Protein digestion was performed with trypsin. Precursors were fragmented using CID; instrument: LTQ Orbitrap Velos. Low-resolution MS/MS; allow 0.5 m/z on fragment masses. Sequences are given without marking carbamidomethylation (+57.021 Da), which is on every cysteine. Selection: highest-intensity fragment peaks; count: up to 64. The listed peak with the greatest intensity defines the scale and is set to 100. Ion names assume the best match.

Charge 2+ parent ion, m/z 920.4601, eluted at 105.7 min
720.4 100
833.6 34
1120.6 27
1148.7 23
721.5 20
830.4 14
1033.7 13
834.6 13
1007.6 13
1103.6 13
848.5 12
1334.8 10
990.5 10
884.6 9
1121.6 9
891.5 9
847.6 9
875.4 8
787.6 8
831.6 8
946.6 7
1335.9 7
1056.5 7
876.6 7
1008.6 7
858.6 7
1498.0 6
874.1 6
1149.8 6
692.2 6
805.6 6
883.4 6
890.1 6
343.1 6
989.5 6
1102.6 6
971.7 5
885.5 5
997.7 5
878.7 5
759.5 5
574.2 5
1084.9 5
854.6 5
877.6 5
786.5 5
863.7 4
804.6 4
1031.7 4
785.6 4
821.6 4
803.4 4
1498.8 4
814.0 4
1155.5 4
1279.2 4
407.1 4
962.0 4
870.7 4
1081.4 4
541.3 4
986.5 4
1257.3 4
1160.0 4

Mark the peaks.
y6 720.4 | y7 833.6 | b9 1120.6 | y10 1148.7 | y6 isotope 721.5 | y9 1033.7 | y7 isotope 834.6 | b8 1007.6 | b9-NH3 1103.6 | y11 1334.8 | b8-NH3 990.5 | b9 isotope 1121.6 | y8 946.6 | y11 isotope 1335.9 | b8 isotope 1008.6 | y10 isotope 1149.8 | b5 692.2 | b3 343.1 | b8-H2O 989.5 | b9-H2O 1102.6 | y13++ 814.0

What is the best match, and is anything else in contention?
VNEYWDSLLPSEFIK, 99%

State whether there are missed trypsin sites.
Missed cleavages: none.

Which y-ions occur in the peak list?
y6, y7, y8, y9, y10, y11 and y13.